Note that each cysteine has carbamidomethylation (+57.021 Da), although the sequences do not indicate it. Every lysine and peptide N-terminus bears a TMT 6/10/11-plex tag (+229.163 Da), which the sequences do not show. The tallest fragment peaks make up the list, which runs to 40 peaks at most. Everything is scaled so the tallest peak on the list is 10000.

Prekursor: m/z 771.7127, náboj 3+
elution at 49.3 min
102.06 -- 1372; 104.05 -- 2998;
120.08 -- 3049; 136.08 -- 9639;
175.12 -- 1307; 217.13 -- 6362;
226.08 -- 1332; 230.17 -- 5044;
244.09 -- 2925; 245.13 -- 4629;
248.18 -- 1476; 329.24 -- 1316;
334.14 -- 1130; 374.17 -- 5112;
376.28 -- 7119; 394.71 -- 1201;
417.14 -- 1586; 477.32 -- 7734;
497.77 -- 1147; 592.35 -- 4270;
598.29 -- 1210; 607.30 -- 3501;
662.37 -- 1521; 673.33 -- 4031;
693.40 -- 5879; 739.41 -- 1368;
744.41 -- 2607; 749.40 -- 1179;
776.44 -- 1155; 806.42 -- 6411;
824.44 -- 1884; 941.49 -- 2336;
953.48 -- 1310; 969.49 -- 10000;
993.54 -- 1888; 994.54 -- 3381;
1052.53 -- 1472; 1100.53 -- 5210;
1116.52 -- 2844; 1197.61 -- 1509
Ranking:
- VGFESGYM(+15.99)PFEMTDTK	near certain
Modifications: oxidation on M8 | Monoisotopic mass: 2312.1111 Da | Error: +2.3 ppm | Explained intensity: 73% | Cleavages seen: 12 of 15 | Protein: Amino acid ABC transporter substrate-binding protein (DQK91_19230, A0A6P1ZBH2) | Species: Oceanidesulfovibrio marinus
Fragment ions: imm(E) 102.06, imm(M) 104.05, imm(F) 120.08, imm(Y) 136.08, PF-CO internal 217.13, tag ion 230.17, PF internal 245.13, b1 329.24, GFE internal 334.14, PFE internal 374.17, y1 376.28, y2 477.32, y3 592.35, b4 662.37, y4 693.40, b5 749.40, b6 806.42, y5 824.44, a7 941.49, y6 953.48, b7 969.49, b8-CH4SO 1052.53, b8 1116.52, y8 1197.61

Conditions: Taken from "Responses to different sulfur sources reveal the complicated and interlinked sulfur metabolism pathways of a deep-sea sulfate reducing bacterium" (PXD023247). The sample originates from Oceanidesulfovibrio marinus. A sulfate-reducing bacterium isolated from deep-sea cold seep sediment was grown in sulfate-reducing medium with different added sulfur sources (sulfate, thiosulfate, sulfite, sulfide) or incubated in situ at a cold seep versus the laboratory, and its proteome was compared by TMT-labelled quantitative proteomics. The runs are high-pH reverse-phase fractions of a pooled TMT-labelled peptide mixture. Experimental condition: run type: fraction series; strain: CS1; material: cells. Proteins were digested with trypsin. Spectra were acquired by HCD fragmentation; the instrument was Q Exactive Plus.